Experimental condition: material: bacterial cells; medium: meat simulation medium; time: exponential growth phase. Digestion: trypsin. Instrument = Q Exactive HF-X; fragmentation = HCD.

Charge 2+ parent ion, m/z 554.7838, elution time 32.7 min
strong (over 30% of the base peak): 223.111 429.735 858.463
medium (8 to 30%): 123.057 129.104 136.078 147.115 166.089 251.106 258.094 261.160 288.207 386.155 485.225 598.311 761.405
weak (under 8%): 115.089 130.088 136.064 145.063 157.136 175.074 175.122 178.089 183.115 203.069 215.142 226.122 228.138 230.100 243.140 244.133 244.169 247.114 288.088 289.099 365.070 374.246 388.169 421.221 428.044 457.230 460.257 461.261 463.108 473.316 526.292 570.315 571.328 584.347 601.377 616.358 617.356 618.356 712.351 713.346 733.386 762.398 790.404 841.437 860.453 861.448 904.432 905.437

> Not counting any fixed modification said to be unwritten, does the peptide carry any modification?
Yep: carbamidomethylation on C4.

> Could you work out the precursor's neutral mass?
1107.553 Da, i.e. (m/z − 1.00728) × 2.

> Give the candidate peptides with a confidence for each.
SYPC[+57.0215]QVINK
Posterior probability: 0.99

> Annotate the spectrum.
* 223.111 = a2+
* 429.735 = y7++
* 858.463 = y7+
* 485.225 = internal-PC[+57.0215]QV
* 761.405 = y6+
* 386.155 = internal-PC[+57.0215]Q
* 129.104 = y1-H2O+
* 136.078 = Y immonium
* 261.160 = y2+
* 258.094 = internal-PC[+57.0215]
* 598.311 = internal-PC[+57.0215]QVI
* 147.115 = y1+
* 251.106 = b2+
* 601.377 = y5+
* 374.246 = y3+
* 230.100 = internal-PC[+57.0215]-CO
* 244.133 = y2-NH3+
* 473.316 = y4+
* 130.088 = y1-NH3+
* 388.169 = internal-C[+57.0215]QV
* 712.351 = internal-PC[+57.0215]QVIN
* 421.221 = y7-NH3++
* 584.347 = y5-NH3+
* 228.138 = internal-QV
* 841.437 = y7-NH3+
* 289.099 = internal-C[+57.0215]Q

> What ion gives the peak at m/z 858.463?
m/z 858.463 is due to y7+, that is, the last 7 residues (PCQVINK), charge 1+.

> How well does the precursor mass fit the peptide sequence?
Computed m/z 554.7764, giving +13.3 ppm error.

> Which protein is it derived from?
Uncharacterized protein (MX635_05435, A0AAW8R9V3, Carnobacterium divergens), residues 83 to 91; the same sequence is also encoded elsewhere (other genes: 1).

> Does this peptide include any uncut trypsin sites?
Zero.